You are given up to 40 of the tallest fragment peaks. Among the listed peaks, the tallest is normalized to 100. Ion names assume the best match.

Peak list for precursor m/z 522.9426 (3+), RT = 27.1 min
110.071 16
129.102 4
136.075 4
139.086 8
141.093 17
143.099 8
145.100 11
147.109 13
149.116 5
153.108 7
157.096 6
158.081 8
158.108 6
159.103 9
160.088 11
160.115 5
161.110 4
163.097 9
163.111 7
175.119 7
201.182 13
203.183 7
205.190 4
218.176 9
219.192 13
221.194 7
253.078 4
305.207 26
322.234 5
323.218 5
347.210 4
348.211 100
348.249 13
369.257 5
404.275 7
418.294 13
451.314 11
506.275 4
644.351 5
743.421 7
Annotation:
418.294 → b1 +(itraq8)-L
506.275 → b7^2
110.071 → immonium H
Call: (itraq8)-LVGEGNHHAESI
Estimated confidence: 35%
Could also be: nothing close
Neutral mass: 1565.806 Da

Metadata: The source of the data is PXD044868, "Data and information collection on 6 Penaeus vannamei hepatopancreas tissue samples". The sample is from Penaeus vannamei. Recorded for this sample: material: hepatopancreas; treatment: white spot syndrome virus infection; time: 12 h post infection. Proteins were proteolysed with trypsin. Spectrometer: Q Exactive HF.